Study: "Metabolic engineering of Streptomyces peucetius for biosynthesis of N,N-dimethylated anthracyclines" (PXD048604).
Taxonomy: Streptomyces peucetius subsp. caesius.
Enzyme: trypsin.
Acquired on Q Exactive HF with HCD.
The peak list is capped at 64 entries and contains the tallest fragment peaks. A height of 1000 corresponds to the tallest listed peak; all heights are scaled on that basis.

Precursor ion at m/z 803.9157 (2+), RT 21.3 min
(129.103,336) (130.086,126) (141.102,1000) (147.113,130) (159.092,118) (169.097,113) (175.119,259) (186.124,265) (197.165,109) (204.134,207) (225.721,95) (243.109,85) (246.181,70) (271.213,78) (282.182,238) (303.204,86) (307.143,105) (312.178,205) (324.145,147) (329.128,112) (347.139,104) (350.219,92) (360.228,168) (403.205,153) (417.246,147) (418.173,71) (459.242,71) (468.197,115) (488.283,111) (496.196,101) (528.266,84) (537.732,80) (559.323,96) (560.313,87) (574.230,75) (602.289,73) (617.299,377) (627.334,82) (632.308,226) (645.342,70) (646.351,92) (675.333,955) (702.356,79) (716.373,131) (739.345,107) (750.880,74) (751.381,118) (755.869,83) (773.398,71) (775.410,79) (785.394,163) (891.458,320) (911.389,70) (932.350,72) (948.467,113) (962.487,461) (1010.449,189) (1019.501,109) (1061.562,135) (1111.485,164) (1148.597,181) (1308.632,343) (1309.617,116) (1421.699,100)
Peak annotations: {"y1": 147.113, "y2": 246.181, "y3": 360.228, "y4": 488.283, "y5": 559.323, "y6": 646.351, "y9": 891.458, "y10": 962.487, "y11": 1061.562, "y12": 1148.597, "y13": 1308.632, "y14": 1421.699, "b1": 186.124, "b3": 459.242, "b5": 645.342, "b6": 716.373, "b7": 773.398, "y1-H2O": 129.103, "y1-NH3": 130.086, "y14-H2O++": 702.356, "b2-NH3": 282.182, "b4-H2O": 528.266, "b5-H2O": 627.334, "a2": 271.213, "C[Carbamidomethyl]SV-H2O internal": 329.128, "C[Carbamidomethyl]SV internal": 347.139, "C[Carbamidomethyl]SVA internal": 418.173}
Call: [Carbamidomethyl]-KLC[Carbamidomethyl]SVAGSTSAQNVK, 0.80; else K[Carbamidomethyl]LC[Carbamidomethyl]SVAGSTSAQNVK, 0.10
Localization is not certain.
Neutral mass: 1605.817 Da